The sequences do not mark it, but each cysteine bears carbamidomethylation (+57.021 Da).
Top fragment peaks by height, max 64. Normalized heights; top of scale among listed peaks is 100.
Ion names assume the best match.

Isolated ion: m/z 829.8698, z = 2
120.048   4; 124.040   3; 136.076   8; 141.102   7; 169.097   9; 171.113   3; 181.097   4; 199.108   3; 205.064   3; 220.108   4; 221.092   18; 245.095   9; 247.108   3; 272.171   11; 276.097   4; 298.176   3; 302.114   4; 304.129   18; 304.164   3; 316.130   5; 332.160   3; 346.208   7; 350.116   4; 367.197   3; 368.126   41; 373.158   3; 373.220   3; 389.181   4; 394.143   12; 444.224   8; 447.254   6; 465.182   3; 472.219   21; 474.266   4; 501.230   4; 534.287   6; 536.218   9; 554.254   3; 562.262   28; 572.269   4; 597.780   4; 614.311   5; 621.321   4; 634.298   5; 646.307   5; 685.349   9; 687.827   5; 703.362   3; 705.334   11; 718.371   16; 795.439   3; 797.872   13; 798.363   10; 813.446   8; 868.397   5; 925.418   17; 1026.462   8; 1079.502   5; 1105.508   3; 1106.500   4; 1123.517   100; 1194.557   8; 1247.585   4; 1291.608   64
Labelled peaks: y2 +PR = 272.171, y3 +T = 373.220, y4 +T = 474.266, y5 +C = 634.298, y6 +A = 705.334, y7 +Y = 868.397, y8 +G = 925.418, y9 +T = 1026.462, y10 +P = 1123.517, y10^2+ = 562.262, y11 +A = 1194.557, y11^2+ = 597.780, y12 +P = 1291.608, y12^2+ = 646.307, b2 +YG = 221.092, b3 +M(+15.99) = 368.126, b4 +P = 465.182, b5 +A = 536.218, y10-18 = 1105.508, y10-17 = 1106.500, b3-64 = 304.129, b3-18 = 350.116, b5-64 = 472.219, precursor-64^2+ = 797.872, internal PA-28 = 141.102, internal PA = 169.097, internal PT-28 = 171.113, internal PT-18 = 181.097, internal PT = 199.108, internal GM(+15.99) = 205.064, internal M(+15.99)P = 245.095, internal GM(+15.99)P = 302.114, internal M(+15.99)PA = 316.130, internal PAPT = 367.197, imm(Y) = 136.076
Peptide: YGM(+15.99)PAPTGYACTTPR 0.99
Molecular formula: C71H107N19O23S2 | Error: +1.3 ppm | Backbone bonds with an ion: 12 of 14 | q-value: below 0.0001 | Precursor neutral mass: 1657.725 Da | Stretches of unproven order: Y1-G2, P14-R15

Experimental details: The digesting enzyme was trypsin. Mass spectrometer: Q Exactive. Fragmentation method: HCD.